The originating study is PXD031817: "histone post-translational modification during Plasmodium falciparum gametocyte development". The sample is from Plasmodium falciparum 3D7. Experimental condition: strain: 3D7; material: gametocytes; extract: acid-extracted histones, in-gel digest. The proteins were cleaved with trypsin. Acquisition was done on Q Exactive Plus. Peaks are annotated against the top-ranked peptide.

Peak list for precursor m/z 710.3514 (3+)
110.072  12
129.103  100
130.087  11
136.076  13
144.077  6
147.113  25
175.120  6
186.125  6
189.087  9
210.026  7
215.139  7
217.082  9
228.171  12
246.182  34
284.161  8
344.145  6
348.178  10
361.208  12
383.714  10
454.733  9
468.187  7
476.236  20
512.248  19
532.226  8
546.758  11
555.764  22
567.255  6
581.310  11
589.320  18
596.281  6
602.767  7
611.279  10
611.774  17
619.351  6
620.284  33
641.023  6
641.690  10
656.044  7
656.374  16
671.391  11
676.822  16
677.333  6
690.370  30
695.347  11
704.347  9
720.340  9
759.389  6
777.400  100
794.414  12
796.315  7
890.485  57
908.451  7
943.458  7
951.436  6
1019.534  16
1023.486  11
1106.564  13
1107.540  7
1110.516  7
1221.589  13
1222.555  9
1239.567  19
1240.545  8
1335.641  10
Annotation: y1 at 147.113, y2 at 246.182, y3 at 361.208, y4 at 476.236, y5 at 589.320, y6 at 690.370, y7 at 777.400, y8 at 890.485, y9 at 1019.534, y10 at 1106.564, y11 at 1221.589, y12 at 1335.641, y17++ at 951.436, b2 at 228.171, b5 at 581.310, b6 at 695.347, b6++ at 348.178, b7 at 794.414, b8 at 908.451, b8++ at 454.733, b9 at 1023.486, b9++ at 512.248, b10 at 1110.516, b10++ at 555.764, b11 at 1239.567, b11++ at 620.284, b12++ at 676.822, b13++ at 720.340, y1-H2O at 129.103, y1-NH3 at 130.087, y7-H2O at 759.389, b6-H2O at 677.333, b10-H2O++ at 546.758, b11-H2O++ at 611.279, b11-NH3++ at 611.774, parent-H2O+++ at 704.347, ST internal at 189.087, TI internal at 215.139, ES internal at 217.082, IDD internal at 344.145, ESHN internal at 468.187, imm. H at 110.072
First choice: VKESHNVNDSELSTIDDVK
Confidence in the match: 99%
Alternative assignments: none
Modifications: none | Elemental formula: C88H145N25O36 | Calculated mass: 2128.0284 Da | Intensity explained: 82% | Cleavages seen: 15 of 18 | From protein: Transmembrane emp24 domain-containing protein, putative (PF3D7_1314500, Q8I6T5) | Protein positions: 115-133 | Species: Plasmodium falciparum | Neutral mass: 2128.032 Da | Stretches of unproven order: V1-K2, E3-H5